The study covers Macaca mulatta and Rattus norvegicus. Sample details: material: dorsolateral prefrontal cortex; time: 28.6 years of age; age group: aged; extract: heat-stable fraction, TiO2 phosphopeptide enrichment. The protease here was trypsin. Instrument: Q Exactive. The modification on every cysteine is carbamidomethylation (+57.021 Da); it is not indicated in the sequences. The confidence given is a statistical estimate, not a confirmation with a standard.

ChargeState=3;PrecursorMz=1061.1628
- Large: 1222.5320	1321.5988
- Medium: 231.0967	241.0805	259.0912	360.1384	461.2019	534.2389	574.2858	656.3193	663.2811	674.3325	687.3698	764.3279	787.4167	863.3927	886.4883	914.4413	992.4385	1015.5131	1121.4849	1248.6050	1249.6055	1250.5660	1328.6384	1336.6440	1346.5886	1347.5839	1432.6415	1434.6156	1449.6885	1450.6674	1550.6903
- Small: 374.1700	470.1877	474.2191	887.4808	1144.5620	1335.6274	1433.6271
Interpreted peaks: 534.2389 [y4]; 663.2811 [y5 +E]; 764.3279 [y6 +T]; 863.3927 [y7 +V]; 992.4385 [y8 +E]; 1121.4849 [y9 +E]; 1222.5320 [y10 +T]; 1321.5988 [y11 +V]; 1550.6903 [y13 +TQ]; 474.2191 [b4]; 674.3325 [b6 +TV]; 787.4167 [b7 +I]; 886.4883 [b8 +V]; 1015.5131 [b9 +E]; 1144.5620 [b10 +E]; 1432.6415 [y12-NH3]; 656.3193 [b6-H2O]; 231.0967 [internal ET]; 241.0805 [internal EE-H2O]; 259.0912 [internal EE]; 360.1384 [internal TEE]
Assignment: SEKETVIVEEQTEETQVTEEVTEEEEK (99%)
Modifications: none
Molecular formula: C131H213N31O60
Monoisotopic mass: 3180.4569 Da
Precursor error: +3.0 ppm
Matched intensity: 60%
Backbone bonds with an ion: 15 of 26
Neutral mass: 3180.467 Da
Order not shown by the fragments: S1-E4, T5-V6, Q11-E14, T15-Q16, E24-K27